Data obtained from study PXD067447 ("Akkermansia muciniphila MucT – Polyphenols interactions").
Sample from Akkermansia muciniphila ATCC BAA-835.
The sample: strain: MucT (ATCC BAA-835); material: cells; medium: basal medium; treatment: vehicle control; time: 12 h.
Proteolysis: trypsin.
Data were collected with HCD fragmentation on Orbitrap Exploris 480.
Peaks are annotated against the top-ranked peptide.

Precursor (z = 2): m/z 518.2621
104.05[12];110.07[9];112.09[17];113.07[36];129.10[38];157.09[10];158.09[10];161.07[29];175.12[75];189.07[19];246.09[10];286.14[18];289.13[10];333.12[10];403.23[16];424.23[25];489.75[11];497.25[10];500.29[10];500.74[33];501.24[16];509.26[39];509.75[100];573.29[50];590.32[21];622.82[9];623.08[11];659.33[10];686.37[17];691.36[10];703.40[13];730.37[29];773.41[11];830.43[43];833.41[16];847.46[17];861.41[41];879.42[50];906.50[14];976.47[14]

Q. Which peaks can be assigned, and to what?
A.
104.05,immonium M
112.09,immonium R-17
158.09,y1-17
161.07,a2
175.12,y1
189.07,b2
246.09,b3
333.12,b4
424.23,y8^2
489.75,y9^2
509.26,precursor-18^2
509.75,precursor-17^2
573.29,y5-17
590.32,y5
686.37,y6-17
703.40,y6
773.41,y7-17
830.43,y8-17
833.41,a9
847.46,y8
861.41,b9

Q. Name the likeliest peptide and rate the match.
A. GMGSLGAMRR
Match confidence: secure, 98%

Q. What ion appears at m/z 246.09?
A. The ion b3 gives the peak at m/z 246.09; it corresponds to the first 3 residues (GMG), charge 1+.

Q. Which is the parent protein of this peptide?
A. Inosine-5'-monophosphate dehydrogenase (guaB, B2UQ38), residues 386 to 395.

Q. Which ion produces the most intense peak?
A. m/z 509.75, ion precursor-17^2, the whole peptide after loss of ammonia.